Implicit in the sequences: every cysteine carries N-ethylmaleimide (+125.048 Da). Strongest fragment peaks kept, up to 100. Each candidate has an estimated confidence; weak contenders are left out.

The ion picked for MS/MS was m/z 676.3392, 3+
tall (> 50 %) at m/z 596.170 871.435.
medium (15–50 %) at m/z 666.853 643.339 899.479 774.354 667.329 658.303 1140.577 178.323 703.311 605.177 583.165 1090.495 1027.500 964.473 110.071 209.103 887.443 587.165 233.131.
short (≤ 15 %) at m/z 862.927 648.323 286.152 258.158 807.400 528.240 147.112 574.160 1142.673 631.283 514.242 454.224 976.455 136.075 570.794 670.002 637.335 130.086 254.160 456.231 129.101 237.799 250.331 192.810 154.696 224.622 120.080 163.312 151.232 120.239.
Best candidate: VWQNDRVEIIANDQGNR
Certainty: strong, 90%
Not ruled out: none in contention
Modifications: none
Theoretical neutral mass: 2025.9980 Da
Explained intensity: 31%
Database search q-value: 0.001
Cleavage: one end was not made by the enzyme
Peak labels:
  871.44 y15 2+
  774.35 y7
  1140.58 b9
  703.31 y6
  1027.50 b8
  964.47 y16 2+
  887.44 y8
  862.93 y15-NH3 2+
  286.15 b2
  258.16 a2
  807.40 y14 2+
  514.24 b8 2+
  570.79 b9 2+
  456.23 y4-H2O

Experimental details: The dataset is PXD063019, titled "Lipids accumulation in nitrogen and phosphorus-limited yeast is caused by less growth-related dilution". The study covers Yarrowia lipolytica and Rhodotorula toruloides. Experimental condition: strain: IFO0880; material: cells; method: label-free data-dependent acquisition, Orbitrap Fusion Lumos. The digest was prepared with trypsin. Ion dissociation was performed by HCD.